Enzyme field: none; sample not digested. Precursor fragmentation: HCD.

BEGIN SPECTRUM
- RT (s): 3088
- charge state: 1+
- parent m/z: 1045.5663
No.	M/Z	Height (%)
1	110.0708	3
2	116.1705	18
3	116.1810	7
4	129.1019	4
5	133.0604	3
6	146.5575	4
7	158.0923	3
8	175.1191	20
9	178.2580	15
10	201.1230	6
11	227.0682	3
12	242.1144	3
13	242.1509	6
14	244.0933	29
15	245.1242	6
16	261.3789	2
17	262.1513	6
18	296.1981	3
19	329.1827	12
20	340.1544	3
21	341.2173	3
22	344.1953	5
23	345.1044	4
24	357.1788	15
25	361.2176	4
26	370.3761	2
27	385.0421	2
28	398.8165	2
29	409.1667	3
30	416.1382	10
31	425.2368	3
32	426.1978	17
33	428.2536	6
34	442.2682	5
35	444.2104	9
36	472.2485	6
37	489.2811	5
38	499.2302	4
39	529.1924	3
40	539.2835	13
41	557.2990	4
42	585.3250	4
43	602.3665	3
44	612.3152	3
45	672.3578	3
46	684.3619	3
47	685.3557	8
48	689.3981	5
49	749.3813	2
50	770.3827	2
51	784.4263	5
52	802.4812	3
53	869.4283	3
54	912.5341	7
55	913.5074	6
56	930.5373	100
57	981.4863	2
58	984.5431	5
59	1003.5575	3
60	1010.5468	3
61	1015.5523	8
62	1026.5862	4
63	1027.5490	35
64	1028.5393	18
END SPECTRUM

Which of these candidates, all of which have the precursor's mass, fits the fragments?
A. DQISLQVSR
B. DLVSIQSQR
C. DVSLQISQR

A, namely DQISLQVSR.

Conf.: high, 99%
Fragment annotation: 930.5373 is y8, 1027.5490 is p-H2O, 244.0933 is b2, 175.1191 is y1, 1028.5393 is p-NH3, 426.1978 is b4-H2O, 357.1788 is b3, 539.2835 is b5-H2O, 329.1827 is a3, 444.2104 is b4, 685.3557 is b6, 912.5341 is y8-H2O, 913.5074 is y8-NH3, 428.2536 is SLQV internal, 201.1230 is IS internal, 242.1509 is QI internal, 262.1513 is y2, 472.2485 is y4-NH3, 442.2682 is QISL internal, 489.2811 is y4, 784.4263 is b7, 689.3981 is y6, 557.2990 is b5, 361.2176 is y3, 802.4812 is y7, 602.3665 is y5, 341.2173 is LQV internal